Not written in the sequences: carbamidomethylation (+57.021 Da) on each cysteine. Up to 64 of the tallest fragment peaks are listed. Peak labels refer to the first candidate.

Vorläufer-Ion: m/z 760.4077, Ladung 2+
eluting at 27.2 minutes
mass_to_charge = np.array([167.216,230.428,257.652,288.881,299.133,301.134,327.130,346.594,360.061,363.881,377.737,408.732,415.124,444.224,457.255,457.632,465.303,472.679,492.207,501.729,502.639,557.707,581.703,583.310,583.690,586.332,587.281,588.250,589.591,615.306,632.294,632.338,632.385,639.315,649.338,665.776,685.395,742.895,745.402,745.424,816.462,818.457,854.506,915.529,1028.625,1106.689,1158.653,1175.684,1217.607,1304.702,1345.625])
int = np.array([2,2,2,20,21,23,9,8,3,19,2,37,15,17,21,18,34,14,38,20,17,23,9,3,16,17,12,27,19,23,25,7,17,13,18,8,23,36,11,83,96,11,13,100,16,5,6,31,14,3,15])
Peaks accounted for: {"632.338": "y5", "745.424": "y6 +L", "816.462": "y7 +A", "408.732": "y7(2+)", "915.529": "y8 +V", "1028.625": "y9 +I", "1175.684": "y10 +F", "492.207": "b4", "615.306": "y5-NH3", "1158.653": "y10-NH3", "327.130": "b3-H2O", "587.281": "b5-H2O"}
First choice: NTEFIVALN[Deamidated]KVDR, good, 85%; something else, speculative, 15%
Error: -2.2 ppm | Bonds covered: 6 of 12 | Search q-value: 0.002 | Residues the ladder does not order: N1-E3, N9-R13

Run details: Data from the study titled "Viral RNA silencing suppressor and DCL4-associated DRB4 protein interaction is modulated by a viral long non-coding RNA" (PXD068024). Sampled organism(s): Nicotiana benthamiana. Recorded for this sample: material: leaf; treatment: TurboID-EYFP-p14 (bait); extract: streptavidin enrichment of biotinylated proteins; dose: 200 µM biotin; time: 40 h post-infiltration plus 6 h biotin; method: timsTOF Pro 2, DDA. Proteolysis: trypsin.